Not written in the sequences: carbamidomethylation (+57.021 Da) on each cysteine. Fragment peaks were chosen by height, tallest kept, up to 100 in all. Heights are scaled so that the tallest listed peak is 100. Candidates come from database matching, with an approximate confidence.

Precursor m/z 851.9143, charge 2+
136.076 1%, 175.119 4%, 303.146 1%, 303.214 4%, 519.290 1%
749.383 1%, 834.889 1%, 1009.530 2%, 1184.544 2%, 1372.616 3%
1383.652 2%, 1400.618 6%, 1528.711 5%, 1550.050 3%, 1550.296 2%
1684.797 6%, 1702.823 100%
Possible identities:
1) YRENMFITESEKR (confidence 0.99)
PTMs: none
Formula: C73H115N21O24S
Monoisotopic mass: 1701.8145 Da
Mass error: -0.2 ppm
Cleavages seen: 6 of 12
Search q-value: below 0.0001
Protein: Threonine--tRNA ligase (thrS, A0A0B7GZ01)
Neutral mass: 1701.814 Da
Peak identities:
| m/z | ion |
|---|---|
| 1702.82 | prec |
| 1400.62 | b11 |
| 1528.71 | b12 |
| 303.21 | y2 |
| 175.12 | y1 |
| 1372.62 | a11 |
| 1184.54 | b9 |
| 1009.53 | y8 |
| 1383.65 | y11 |
| 519.29 | y4 |
| 303.15 | b2-NH3 |
| 136.08 | Y immonium |
| 749.38 | y6 |

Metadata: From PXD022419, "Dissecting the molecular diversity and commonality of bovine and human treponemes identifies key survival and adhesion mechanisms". Sample details: organism: Treponema phagedenis; material: cell pellet. The enzyme used for digestion was trypsin. Recorded on Q Exactive.